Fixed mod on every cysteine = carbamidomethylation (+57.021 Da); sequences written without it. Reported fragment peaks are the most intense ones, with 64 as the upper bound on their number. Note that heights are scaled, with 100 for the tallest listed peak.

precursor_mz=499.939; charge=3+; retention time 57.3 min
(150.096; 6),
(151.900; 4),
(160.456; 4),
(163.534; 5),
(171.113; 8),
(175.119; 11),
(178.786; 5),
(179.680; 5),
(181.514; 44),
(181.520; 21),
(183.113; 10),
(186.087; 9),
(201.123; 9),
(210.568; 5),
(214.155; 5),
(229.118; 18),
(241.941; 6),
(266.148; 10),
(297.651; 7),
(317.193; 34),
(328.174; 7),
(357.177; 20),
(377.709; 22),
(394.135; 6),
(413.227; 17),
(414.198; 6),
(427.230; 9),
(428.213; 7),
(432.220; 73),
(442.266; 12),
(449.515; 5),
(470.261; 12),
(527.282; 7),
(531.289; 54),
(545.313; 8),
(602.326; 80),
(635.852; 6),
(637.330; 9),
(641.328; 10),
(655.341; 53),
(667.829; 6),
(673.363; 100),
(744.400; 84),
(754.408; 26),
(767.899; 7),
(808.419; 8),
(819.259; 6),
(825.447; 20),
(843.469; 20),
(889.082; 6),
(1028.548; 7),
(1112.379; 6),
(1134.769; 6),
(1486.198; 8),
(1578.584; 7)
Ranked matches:
- LDAGLGQVAAAVDAAR	0.99
Modified residues: none | Intensity explained: 71% | Backbone bonds with an ion: 12 of 15 | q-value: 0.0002 | Protein: Uncharacterized protein (CHLRE_18g749797v5, A0A2K3CNK3) | Location: 542-557 | Taxon: Chlamydomonas reinhardtii | Neutral mass: 1496.795 Da | Stretches of unproven order: L1-D2, A3-G4
Peak annotations:
175.119  y1+ +R
317.193  y3+ +AA
432.220  y4+ +D
531.289  y5+ +V
266.148  y5++
602.326  y6+ +A
673.363  y7+ +A
744.400  y8+ +A
843.469  y9+ +V
1028.548  y11+ +GQ
229.118  b2+ +LD
357.177  b4+ +AG
470.261  b5+ +L
527.282  b6+ +G
655.341  b7+ +Q
754.408  b8+ +V
825.447  b9+ +A
637.330  b7-H2O+
808.419  b9-NH3+
201.123  a2+
442.266  a5+
171.113  internal-GL
186.087  internal-GQ

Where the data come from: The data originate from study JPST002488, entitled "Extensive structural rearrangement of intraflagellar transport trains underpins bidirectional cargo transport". The sample material stems from Chlamydomonas reinhardtii. The sample: strain: CC-4422 (dhc1b-3, mt+); genotype: dhc1b-3 temperature-sensitive dynein-2 heavy chain mutant; material: cilia; treatment: 34 °C for 10 hours, in situ DSSO cross-linking; medium: Tris-acetate-phosphate (TAP); extract: DSSO cross-linked peptides, size exclusion chromatography fraction; fraction: SEC C4. Digested with trypsin. Mass spectrometer: Orbitrap Eclipse.